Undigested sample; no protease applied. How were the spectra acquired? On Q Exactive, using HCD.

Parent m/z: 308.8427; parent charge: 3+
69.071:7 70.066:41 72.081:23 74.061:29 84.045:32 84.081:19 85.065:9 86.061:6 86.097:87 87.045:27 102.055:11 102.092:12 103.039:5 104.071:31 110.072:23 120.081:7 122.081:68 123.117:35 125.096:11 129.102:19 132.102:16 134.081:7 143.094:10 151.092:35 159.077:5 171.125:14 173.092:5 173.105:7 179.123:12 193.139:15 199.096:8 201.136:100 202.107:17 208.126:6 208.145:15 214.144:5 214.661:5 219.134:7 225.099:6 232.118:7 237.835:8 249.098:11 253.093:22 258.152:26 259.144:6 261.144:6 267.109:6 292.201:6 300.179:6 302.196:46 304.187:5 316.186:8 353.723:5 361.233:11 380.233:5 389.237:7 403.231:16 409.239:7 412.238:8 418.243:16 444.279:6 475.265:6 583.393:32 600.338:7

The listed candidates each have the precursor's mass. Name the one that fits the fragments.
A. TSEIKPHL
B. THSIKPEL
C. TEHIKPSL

Answer: C
Totals of matched b and y ions: 2 for A, 3 for B and 5 for C.

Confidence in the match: 99%
Marked peaks:
  132.10 y(1)
  219.13 y(2)
  316.19 y(3)
  444.28 y(4)
  412.24 y(7)²⁺
  403.23 y(7)-H2O²⁺
  232.12 b(4)-H2O²⁺
  74.06 a(1)
  70.07 immonium P
  84.05 immonium E-H2O
  84.08 immonium K-NH3
  86.10 immonium L/I
  102.06 immonium E
  110.07 immonium H